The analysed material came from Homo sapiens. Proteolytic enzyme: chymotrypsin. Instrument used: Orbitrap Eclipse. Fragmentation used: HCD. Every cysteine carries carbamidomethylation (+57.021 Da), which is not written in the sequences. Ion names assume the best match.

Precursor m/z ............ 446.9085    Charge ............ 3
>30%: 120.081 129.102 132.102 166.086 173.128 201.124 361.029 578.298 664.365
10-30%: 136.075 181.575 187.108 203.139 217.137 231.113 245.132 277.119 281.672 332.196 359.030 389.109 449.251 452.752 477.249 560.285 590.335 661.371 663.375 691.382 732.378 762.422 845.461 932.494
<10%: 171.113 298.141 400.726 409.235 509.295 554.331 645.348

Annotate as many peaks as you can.
y(1) 166.086
b(2) 201.124
b(6) 732.378
b(7) 845.461
b(8) 932.494
y(2)-NH3 277.119
a(2) 173.128
Imm-F 120.081

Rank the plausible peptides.
SLKKCDISLQF (0.99)

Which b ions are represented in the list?
b2, b6, b7 and b8.

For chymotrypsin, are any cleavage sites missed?
The sequence shows 2: after L2 and L9.

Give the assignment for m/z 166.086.
You are looking at y(1) at m/z 166.086, which corresponds to the last residue (F), charge 1+.